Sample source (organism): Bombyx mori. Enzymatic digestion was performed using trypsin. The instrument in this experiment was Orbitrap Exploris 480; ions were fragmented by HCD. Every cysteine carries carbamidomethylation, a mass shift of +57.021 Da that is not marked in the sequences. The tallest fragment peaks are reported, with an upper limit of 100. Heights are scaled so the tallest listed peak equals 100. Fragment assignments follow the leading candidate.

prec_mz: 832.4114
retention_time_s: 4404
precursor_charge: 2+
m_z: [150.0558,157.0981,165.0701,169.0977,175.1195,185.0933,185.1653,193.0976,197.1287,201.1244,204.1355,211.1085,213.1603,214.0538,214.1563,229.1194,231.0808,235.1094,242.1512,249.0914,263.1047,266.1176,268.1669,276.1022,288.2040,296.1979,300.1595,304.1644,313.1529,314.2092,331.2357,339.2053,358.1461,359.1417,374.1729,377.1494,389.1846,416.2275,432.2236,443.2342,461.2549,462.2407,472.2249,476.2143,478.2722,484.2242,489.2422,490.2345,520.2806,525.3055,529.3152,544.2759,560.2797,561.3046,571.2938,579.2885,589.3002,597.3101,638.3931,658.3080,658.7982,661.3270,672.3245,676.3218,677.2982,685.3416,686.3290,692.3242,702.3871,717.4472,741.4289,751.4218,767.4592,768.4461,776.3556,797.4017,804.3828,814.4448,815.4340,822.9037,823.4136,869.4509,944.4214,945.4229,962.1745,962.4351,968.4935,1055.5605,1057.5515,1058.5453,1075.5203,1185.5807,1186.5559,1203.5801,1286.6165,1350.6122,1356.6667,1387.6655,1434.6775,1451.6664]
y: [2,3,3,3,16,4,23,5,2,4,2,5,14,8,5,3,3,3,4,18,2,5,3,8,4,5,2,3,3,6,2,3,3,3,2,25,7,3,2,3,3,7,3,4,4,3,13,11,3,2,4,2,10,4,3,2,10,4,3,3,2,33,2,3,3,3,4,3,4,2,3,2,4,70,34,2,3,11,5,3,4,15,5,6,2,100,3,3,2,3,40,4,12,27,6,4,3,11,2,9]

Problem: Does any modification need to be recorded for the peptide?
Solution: Yes, list oxidation on M4.

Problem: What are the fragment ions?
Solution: 175.1195: y1, 304.1644: y2, 432.2236: y3, 489.2422: y4, 560.2797: y5, 661.3270: y6, 776.3556: y7, 962.4351: y8, 1075.5203: y9, 1203.5801: y10, 1350.6122: y11, 1451.6664: y12, 213.1603: b2, 314.2092: b3, 589.3002: b5, 702.3871: b6, 944.4214: y8-H2O, 1186.5559: y10-NH3, 1286.6165: y11-CH4SO, 1387.6655: y12-CH4SO, 296.1979: b3-H2O, 443.2342: b4-H2O, 525.3055: b5-CH4SO, 571.2938: b5-H2O, 638.3931: b6-CH4SO, 185.1653: a2, 561.3046: a5, 823.4136: precursor-H2O^2, 201.1244: int(VT), 214.1563: int(QI-CO), 231.0808: int(TM(+15.99)-H2O), 242.1512: int(QI), 249.0914: int(TM(+15.99)), 276.1022: int(M(+15.99)Q), 359.1417: int(TM(+15.99)Q-H2O), 377.1494: int(TM(+15.99)Q), 389.1846: int(M(+15.99)QI), 490.2345: int(TM(+15.99)QI)

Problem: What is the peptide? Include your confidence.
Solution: IVTM(+15.99)QIWDTAGQER
P(correct): 99%

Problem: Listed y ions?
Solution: y1, y2, y3, y4, y5, y6, y7, y8, y9, y10, y11 and y12.

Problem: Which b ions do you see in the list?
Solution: b2, b3, b5 and b6.

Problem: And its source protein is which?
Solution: Rab7 (732902, Q1HQ77), residues 56 to 69.

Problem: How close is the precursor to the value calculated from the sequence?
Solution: By calculation the m/z is 832.4091, which means an error of +2.8 ppm.